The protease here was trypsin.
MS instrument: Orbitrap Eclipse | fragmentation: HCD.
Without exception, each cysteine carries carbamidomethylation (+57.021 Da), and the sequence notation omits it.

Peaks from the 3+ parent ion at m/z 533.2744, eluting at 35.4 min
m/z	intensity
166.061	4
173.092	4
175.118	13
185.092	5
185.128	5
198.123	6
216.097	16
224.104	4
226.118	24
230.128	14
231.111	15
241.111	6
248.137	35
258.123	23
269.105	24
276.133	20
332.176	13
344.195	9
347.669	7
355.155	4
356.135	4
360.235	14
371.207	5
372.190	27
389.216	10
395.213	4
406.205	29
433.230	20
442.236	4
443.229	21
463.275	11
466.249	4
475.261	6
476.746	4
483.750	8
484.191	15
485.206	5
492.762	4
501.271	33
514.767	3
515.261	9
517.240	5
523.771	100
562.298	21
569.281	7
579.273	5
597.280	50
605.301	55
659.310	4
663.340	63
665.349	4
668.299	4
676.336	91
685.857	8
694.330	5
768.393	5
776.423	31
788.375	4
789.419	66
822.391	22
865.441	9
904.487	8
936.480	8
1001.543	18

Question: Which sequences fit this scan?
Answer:
1. MHSQIPQITSDGKR | 0.99

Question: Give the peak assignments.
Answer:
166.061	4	unassigned
173.092	4	unassigned
175.118	13	y1+
185.092	5	unassigned
185.128	5	unassigned
198.123	6	internal-PQ-CO
216.097	16	internal-SQ
224.104	4	unassigned
226.118	24	internal-PQ
230.128	14	unassigned
231.111	15	unassigned
241.111	6	a2+
248.137	35	unassigned
258.123	23	unassigned
269.105	24	b2+
276.133	20	unassigned
332.176	13	y6++
344.195	9	unassigned
347.669	7	b6++
355.155	4	unassigned
356.135	4	b3+
360.235	14	y3+
371.207	5	unassigned
372.190	27	unassigned
389.216	10	unassigned
395.213	4	unassigned
406.205	29	unassigned
433.230	20	unassigned
442.236	4	unassigned
443.229	21	unassigned
463.275	11	unassigned
466.249	4	unassigned
475.261	6	y4+
476.746	4	unassigned
483.750	8	unassigned
484.191	15	b4+
485.206	5	unassigned
492.762	4	y9-NH3++
501.271	33	y9++
514.767	3	unassigned
515.261	9	unassigned
517.240	5	unassigned
523.771	100	unassigned
562.298	21	y5+
569.281	7	a5+
579.273	5	b5-H2O+
597.280	50	b5+
605.301	55	unassigned
659.310	4	unassigned
663.340	63	y6+
665.349	4	y12++
668.299	4	unassigned
676.336	91	unassigned
685.857	8	unassigned
694.330	5	b6+
768.393	5	unassigned
776.423	31	y7+
788.375	4	unassigned
789.419	66	unassigned
822.391	22	b7+
865.441	9	unassigned
904.487	8	y8+
936.480	8	unassigned
1001.543	18	y9+
Apparently also in the isolation window: QFIAAQGSSR, 2+, precursor 532.78. Ions: b2+ 276.133, b3+ 389.216, y4+ 406.205, y6+ 605.301, y7+ 676.336, y8+ 789.419